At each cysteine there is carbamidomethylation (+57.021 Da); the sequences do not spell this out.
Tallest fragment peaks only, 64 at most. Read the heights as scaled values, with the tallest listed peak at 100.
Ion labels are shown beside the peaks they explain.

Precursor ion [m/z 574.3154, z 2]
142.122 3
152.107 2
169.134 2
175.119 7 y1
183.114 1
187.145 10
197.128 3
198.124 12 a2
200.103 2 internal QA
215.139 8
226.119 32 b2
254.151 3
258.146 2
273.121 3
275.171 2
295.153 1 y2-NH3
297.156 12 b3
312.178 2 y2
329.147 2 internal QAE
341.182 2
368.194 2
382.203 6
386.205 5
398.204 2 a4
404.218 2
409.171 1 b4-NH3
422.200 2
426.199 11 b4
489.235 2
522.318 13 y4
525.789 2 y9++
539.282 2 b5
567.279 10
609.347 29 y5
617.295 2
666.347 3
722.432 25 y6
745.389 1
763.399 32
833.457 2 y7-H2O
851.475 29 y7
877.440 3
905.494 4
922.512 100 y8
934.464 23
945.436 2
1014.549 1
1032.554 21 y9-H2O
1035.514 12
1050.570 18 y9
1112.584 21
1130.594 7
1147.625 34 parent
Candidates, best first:
  PQAEISPIHR, 99%
PTMs: none
Molecular formula: C50H82N16O15
Theoretical neutral mass: 1146.6146 Da
Precursor mass error: +1.5 ppm
Matched intensity: 66%
Backbone bonds with an ion: 8 of 9
Precursor neutral mass: 1146.616 Da

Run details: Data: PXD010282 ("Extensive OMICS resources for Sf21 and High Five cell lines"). The study's record names Spodoptera frugiperda and Trichoplusia ni. Conditions of this sample: strain: High Five; material: cells; extract: tryptic peptides, high pH reversed-phase prefractionated; method: MaxQuant Andromeda peak list, HCD FTMS. Protease used: trypsin. Processing: isotope clusters collapsed and converted to charge 1; other peaks left as measured.